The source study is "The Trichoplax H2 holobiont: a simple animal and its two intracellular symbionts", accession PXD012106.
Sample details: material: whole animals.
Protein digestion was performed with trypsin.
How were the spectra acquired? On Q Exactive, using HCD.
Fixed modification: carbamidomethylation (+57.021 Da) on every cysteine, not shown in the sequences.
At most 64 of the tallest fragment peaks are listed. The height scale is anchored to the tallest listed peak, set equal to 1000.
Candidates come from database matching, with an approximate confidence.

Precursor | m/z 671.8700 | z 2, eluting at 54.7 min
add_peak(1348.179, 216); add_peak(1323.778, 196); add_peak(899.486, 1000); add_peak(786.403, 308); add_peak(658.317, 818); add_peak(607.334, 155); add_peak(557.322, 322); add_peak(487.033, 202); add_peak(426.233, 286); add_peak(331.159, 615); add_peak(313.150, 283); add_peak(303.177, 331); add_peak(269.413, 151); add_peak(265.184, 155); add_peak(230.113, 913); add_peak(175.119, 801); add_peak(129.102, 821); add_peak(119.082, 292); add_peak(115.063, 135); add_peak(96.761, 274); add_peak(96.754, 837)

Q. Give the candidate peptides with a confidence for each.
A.
1. TQTIIKPEEQR (0.99)

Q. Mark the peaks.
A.
175.119 → y1
230.113 → b2
303.177 → y2
313.150 → b3-H2O
331.159 → b3
426.233 → b4-H2O
557.322 → b5
658.317 → y5
786.403 → y6
899.486 → y7